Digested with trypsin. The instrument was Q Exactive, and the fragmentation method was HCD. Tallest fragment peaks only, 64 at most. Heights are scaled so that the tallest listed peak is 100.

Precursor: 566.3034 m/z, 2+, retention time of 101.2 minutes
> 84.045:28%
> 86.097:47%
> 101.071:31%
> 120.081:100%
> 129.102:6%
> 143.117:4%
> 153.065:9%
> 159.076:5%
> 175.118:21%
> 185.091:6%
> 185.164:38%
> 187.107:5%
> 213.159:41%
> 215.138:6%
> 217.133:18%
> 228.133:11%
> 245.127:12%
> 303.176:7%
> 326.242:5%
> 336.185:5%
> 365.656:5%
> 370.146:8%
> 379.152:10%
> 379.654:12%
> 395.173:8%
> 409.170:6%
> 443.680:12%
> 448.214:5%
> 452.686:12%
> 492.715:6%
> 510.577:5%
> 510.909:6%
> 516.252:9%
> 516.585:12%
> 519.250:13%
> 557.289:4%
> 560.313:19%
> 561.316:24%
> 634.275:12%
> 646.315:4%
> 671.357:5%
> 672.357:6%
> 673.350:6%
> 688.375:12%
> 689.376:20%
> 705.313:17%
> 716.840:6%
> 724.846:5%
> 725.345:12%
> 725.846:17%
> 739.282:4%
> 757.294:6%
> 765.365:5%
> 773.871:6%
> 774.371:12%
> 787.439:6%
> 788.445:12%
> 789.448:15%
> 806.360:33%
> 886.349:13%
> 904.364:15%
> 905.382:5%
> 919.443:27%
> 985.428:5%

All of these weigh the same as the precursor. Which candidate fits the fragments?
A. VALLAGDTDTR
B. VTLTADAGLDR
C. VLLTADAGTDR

Option C: VLLTADAGTDR.

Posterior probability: 99%
Marked peaks:
immonium L/I	86.097
y1	175.118
a2	185.164
b2	213.159
b3	326.242
y8-NH3++	395.173
y4	448.214
y5	519.250
y6	634.275
y7	705.313
y8	806.360
y9	919.443